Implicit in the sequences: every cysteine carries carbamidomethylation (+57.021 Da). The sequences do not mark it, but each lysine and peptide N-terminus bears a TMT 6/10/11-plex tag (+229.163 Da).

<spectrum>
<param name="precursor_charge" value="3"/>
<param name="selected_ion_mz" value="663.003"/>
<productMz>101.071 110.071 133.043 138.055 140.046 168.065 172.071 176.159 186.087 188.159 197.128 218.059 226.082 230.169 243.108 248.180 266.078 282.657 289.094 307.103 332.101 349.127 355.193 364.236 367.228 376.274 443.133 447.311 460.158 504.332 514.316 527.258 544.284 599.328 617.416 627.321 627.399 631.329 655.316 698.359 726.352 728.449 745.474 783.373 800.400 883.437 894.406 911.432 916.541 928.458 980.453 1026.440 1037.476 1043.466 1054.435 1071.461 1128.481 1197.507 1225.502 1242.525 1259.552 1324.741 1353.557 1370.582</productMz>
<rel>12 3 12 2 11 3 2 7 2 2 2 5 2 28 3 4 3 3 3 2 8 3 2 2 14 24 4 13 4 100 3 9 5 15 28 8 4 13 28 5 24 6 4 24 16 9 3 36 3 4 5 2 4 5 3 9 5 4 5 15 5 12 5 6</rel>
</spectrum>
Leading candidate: HCQAGQCGNQIGAK
Reliability: 0.99
Alternative assignments: none
Modified residues: only the fixed ones
Molecular formula: C75[13C]8H137N25[15N]2O25S2
Explained intensity: 79%
Precursor neutral mass: 1985.987 Da
Peak assignments: 376.274 y1 | 447.311 y2 | 504.332 y3 | 617.416 y4 | 745.474 y5 | 916.541 y7 | 631.329 y10^2 | 367.228 b1 | 527.258 b2 | 655.316 b3 | 726.352 b4 | 783.373 b5 | 911.432 b6 | 1071.461 b7 | 1128.481 b8 | 1242.525 b9 | 1370.582 b10 | 728.449 y5-NH3 | 894.406 b6-NH3 | 1054.435 b7-NH3 | 1225.502 b9-NH3 | 1353.557 b10-NH3 | 627.321 a3 | 698.359 a4 | 883.437 a6 | 1043.466 a7 | 172.071 int GN | 186.087 int GQ | 218.059 int CG | 243.108 int NQ | 289.094 int CQ | 332.101 int CGN | 460.158 int QCGN | 101.071 Q immonium | 110.071 H immonium | 133.043 C(cam) immonium | 230.169 whole tag

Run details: The sample was obtained from Nematostella vectensis. Conditions of this sample: material: decellularized mesoglea (extracellular matrix). Cleavage enzyme: trypsin. Mass spectrometer: Q Exactive.